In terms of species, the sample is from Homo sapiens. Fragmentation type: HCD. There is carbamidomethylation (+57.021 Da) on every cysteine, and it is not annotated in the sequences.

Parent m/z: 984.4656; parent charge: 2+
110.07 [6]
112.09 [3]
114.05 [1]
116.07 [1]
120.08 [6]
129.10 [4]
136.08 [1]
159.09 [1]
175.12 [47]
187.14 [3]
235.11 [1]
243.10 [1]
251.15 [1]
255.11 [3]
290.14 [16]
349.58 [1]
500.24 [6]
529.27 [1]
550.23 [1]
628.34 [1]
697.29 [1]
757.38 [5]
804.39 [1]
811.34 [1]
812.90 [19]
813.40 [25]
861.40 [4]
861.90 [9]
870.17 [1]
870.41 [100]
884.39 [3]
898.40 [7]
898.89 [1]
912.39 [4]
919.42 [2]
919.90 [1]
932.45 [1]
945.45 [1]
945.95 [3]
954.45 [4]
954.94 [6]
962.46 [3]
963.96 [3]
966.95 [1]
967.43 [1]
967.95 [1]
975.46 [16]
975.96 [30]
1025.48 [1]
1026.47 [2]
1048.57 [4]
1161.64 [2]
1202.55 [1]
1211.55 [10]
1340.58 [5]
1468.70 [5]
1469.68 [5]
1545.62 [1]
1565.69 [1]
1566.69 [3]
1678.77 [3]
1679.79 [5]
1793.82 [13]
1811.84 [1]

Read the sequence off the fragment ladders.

Neutral precursor mass: 1966.917 Da, from m/z 984.4656 at charge 2+.

y series, reading in from the C-terminus, initial value water plus a proton (19.018):
y1 175.12: +156.10 = R
y2 290.14: +115.02 = D
y4 550.23: +260.09 = possibly E + M
y5 697.29: +147.06 = F
y6 811.34: +114.05 = N
y7 912.39: +101.05 = T
y8 1025.48: +113.09 = L/I
y9 1211.55: +186.07 = W
y10 1340.58: +129.03 = E
Subtract the last y ion from the whole peptide (MH+): 627.34 = a gap (residues unknown)

We read the b series from the N-terminus, starting from a proton (1.007):
b(n) 500.24: +499.23 = a gap (residues unknown)
b(n) 628.34: +128.10 = K
b(n) 757.38: +129.04 = E
b(n) 1678.77: +921.39 = a gap (residues unknown)
Going from the last b ion to the whole peptide (MH+ minus water): 271.14 = possibly D + R

These steps get as far as <gap 499.23>KEWLTNF<gap 260.09>DR, leaving the gaps open. Mass does not tell L from I, so L stands for either.

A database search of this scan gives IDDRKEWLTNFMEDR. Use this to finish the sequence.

IDDR weighs 499.239, for the gap of 499.23.
ME weighs 260.083, for the gap of 260.09.
The peptide's calculated mass is 1966.921 Da.

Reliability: 99%
Fragment ions:
y1	175.12
y2	290.14
y4	550.23
y5	697.29
y6	811.34
y7	912.39
y8	1025.48
y9	1211.55
y10	1340.58
y11	1468.70
y12²⁺	812.90
y13²⁺	870.41
b4	500.24
b5	628.34
b6	757.38
b13	1678.77
b14	1793.82
y12-NH3²⁺	804.39
y13-H2O²⁺	861.40
y13-NH3²⁺	861.90
y14-NH3²⁺	919.42
prec-H2O²⁺	975.46
prec-NH3²⁺	975.96
int DRKE	529.27
immonium R-NH3	112.09
immonium F	120.08
immonium W	159.09
y12²⁺ iso1	813.40
y8 iso1	1026.47